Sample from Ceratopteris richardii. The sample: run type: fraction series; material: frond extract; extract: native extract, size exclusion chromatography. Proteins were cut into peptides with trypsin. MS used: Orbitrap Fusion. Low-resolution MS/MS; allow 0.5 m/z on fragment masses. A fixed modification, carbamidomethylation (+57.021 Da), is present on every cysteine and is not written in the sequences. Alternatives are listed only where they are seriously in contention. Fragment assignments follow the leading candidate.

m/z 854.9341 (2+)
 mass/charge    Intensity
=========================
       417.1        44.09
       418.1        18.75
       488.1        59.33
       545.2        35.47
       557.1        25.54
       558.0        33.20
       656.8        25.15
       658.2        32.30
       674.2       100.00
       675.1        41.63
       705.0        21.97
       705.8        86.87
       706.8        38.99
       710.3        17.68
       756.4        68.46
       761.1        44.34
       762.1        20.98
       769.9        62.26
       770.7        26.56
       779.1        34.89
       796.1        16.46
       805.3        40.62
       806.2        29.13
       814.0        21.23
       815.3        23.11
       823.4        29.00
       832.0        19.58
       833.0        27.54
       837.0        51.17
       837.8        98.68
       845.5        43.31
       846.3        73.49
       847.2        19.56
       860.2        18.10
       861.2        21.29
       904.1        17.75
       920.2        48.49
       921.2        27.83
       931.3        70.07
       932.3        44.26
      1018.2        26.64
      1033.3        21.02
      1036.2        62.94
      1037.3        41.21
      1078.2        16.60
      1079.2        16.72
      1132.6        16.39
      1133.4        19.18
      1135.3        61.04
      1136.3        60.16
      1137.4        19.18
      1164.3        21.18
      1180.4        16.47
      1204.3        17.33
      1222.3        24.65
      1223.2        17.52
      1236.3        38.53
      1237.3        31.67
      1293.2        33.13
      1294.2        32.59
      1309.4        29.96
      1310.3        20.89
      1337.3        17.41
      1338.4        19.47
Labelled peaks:
y3	417.1
y4	545.2
y5	658.2
y6	805.3
y7	920.2
y9	1180.4
y10	1309.4
y12(2+)	769.9
b8	904.1
b10	1164.3
y8 or b9-H2O	1033.3
parent-H2O(2+)	845.5
y7 13C	921.2
y10 13C	1310.3
Proposed peptide: VATQEM(ox)LDFLQELR
Chance of being right: 99%
Modified residues: oxidation on M6 | Formula: C74H121N19O25S | Calculated mass: 1707.8502 Da | Mass error: +2.0 ppm | Explained intensity: 20% | Source protein: Phosphomannomutase (KP509_29G040100, A0A8T2R658) | Protein's organism: Ceratopteris richardii | Stretches of unproven order: V1-A2, T3-Q4, M6-L7, E12-R14